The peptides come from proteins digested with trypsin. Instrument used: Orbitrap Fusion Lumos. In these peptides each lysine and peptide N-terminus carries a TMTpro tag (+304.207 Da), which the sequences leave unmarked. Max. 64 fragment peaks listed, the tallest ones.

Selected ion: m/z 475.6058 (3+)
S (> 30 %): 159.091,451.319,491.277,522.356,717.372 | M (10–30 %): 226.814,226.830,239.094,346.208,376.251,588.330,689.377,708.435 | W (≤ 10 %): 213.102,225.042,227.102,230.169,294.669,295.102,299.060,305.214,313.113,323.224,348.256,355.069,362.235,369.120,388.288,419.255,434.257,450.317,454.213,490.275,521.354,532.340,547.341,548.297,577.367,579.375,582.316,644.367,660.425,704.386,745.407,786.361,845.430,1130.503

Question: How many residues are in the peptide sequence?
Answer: Peptide length = 7 residues.

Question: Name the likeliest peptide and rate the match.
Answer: {"ADPEWAK": "secure, 99%"}

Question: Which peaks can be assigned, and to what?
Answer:
Imm-W 159.091
internal-PE 227.102
tag ion 305.214
y3-NH3^2 346.208
a1 348.256
b1 376.251
y1 451.319
b2 491.277
y2 522.356
b3 588.330
a4 689.377
y3 708.435
b4 717.372

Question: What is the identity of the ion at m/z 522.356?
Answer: What appears at m/z 522.356 is y2, namely the last 2 residues (AK), charge 1+.